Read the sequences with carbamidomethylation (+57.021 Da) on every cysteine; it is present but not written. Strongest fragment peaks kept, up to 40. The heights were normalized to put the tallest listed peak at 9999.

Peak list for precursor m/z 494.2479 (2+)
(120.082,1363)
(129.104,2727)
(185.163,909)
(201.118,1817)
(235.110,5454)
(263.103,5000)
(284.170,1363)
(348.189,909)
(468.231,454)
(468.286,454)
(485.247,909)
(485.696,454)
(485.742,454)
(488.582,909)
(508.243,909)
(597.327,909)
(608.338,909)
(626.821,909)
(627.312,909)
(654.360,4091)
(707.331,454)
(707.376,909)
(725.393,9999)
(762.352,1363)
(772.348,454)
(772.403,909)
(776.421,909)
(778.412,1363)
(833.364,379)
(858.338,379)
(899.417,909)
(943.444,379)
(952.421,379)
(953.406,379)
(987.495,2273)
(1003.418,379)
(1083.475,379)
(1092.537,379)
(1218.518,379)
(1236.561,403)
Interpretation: DFAGEAIHK
Confidence: very strong
Also possible: none found
Calculated monoisotopic mass: 986.4821 Da; Mass error: -0.9 ppm; Matched intensity: 56%; Source protein: Embryonic protein DC-8-like (LOC101509550, A0A1S2YPX2); Protein positions: 190-198; Protein's organism: Cicer arietinum; Precursor neutral mass: 986.481 Da; Residues whose order the peaks leave open: D1-F2, A6-I7, H8-K9
Annotation:
(120.082,1363) F immonium
(129.104,2727) none
(185.163,909) none
(201.118,1817) none
(235.110,5454) a2+
(263.103,5000) b2+
(284.170,1363) y2+
(348.189,909) none
(468.231,454) none
(468.286,454) y4+
(485.247,909) precursor-H2O++
(485.696,454) none
(485.742,454) precursor-NH3++
(488.582,909) none
(508.243,909) none
(597.327,909) y5+
(608.338,909) none
(626.821,909) none
(627.312,909) none
(654.360,4091) y6+
(707.331,454) none
(707.376,909) y7-H2O+
(725.393,9999) y7+
(762.352,1363) none
(772.348,454) none
(772.403,909) none
(776.421,909) none
(778.412,1363) none
(833.364,379) none
(858.338,379) none
(899.417,909) none
(943.444,379) none
(952.421,379) none
(953.406,379) none
(987.495,2273) none
(1003.418,379) none
(1083.475,379) none
(1092.537,379) none
(1218.518,379) none
(1236.561,403) none

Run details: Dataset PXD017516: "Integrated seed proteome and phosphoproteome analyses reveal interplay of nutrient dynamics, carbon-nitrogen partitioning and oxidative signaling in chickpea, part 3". Sample organism: Cicer arietinum. Conditions of this sample: material: seed; extract: TiO2 phosphopeptide enrichment. Peptides were produced with trypsin as the protease. Instrument: TripleTOF 6600.